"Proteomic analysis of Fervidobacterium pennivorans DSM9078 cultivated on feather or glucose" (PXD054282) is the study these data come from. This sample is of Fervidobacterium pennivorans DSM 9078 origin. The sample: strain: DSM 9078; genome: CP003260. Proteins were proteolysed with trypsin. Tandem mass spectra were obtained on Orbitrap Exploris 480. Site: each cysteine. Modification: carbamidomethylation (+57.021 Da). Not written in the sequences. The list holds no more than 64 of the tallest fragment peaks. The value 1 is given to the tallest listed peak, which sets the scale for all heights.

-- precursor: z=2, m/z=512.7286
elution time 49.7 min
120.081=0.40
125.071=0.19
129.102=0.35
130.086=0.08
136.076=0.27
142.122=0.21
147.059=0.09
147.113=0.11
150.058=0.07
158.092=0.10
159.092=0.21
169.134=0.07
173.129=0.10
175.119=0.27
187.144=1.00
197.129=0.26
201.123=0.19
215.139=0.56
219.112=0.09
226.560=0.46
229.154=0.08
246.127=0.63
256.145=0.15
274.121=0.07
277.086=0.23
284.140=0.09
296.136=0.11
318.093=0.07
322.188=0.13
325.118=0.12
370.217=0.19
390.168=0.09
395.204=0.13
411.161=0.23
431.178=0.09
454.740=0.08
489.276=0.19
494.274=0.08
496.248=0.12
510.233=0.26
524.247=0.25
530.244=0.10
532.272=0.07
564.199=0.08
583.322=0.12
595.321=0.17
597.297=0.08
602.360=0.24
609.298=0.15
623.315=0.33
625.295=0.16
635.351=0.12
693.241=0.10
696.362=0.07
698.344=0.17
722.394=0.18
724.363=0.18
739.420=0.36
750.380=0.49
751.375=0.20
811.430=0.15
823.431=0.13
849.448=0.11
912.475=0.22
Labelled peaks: 173.129 [a(2)] | 201.123 [b(2)] | 431.178 [b(4)] | 530.244 [b(5)]
Match: ISDDVM(ox)ELS 35%
Observed mass: 1023.443 Da